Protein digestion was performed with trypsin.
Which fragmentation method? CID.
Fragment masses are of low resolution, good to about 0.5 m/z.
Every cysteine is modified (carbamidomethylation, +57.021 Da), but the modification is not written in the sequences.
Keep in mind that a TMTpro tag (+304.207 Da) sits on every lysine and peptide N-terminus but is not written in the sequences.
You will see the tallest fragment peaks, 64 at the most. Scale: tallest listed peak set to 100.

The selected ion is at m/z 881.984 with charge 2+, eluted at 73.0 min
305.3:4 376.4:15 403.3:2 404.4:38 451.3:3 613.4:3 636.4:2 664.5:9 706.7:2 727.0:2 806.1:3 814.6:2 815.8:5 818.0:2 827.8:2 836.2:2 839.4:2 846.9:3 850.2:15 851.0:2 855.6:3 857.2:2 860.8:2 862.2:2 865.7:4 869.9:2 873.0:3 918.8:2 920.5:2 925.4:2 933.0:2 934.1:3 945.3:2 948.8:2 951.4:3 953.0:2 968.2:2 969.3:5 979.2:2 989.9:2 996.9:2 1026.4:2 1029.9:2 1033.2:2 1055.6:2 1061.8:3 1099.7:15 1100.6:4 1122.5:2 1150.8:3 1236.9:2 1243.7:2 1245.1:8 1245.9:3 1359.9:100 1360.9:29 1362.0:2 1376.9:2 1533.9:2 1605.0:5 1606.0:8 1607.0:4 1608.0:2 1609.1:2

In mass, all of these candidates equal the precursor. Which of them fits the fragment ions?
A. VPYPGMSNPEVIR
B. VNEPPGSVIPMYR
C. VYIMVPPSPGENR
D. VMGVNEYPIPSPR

Choice A, VPYPGMSNPEVIR. Counting the matched b and y ions gives 11 for A, 4 for B, 2 for C and 3 for D.

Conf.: 99%
Identified fragments: y5 at 613.4, y10 at 1099.7, y12 at 1359.9, b1 at 404.4, b3 at 664.5, b8 at 1150.8, a1 at 376.4, a3 at 636.4, y10 13C at 1100.6, y12 13C at 1360.9